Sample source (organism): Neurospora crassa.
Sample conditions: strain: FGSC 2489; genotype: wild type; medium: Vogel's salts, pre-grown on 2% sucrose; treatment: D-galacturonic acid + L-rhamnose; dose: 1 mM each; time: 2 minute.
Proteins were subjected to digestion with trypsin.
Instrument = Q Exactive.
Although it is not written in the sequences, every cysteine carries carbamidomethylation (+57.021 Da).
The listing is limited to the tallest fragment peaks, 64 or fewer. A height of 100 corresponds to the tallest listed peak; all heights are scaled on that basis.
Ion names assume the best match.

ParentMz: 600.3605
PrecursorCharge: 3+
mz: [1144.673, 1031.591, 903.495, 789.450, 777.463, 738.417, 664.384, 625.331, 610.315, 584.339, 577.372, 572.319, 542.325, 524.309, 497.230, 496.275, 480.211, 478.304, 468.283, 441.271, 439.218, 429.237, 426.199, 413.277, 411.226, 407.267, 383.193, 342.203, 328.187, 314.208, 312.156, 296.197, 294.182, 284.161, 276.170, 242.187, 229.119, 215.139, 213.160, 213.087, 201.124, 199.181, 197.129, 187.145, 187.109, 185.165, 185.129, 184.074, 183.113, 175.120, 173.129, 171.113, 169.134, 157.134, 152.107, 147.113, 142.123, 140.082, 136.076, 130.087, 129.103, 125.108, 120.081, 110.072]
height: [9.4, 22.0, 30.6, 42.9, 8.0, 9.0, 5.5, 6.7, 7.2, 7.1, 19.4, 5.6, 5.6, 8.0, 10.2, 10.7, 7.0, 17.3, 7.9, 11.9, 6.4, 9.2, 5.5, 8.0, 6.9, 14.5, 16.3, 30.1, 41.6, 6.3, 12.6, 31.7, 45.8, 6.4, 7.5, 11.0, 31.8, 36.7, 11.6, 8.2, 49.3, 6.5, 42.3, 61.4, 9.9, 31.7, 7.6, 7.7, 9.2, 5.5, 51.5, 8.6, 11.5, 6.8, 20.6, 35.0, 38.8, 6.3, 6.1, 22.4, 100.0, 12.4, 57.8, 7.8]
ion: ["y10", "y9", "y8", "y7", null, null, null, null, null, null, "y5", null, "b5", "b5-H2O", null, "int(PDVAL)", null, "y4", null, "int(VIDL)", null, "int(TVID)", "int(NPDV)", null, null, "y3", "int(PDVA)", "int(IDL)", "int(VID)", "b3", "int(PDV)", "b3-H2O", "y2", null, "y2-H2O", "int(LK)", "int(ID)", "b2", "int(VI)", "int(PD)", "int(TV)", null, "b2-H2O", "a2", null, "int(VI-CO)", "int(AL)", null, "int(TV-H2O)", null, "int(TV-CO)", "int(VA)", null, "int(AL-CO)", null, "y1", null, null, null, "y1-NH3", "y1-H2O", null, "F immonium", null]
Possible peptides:
  LTVIDLLKNPDVALFK (prob. 0.99)
Molecular formula: C85H143N19O23
Monoisotopic mass: 1798.0604 Da
Precursor mass error: -0.4 ppm
Source protein: glucokinase (NCU00575, Q7SF75)
Taxon: Neurospora crassa
Observed mass: 1798.060 Da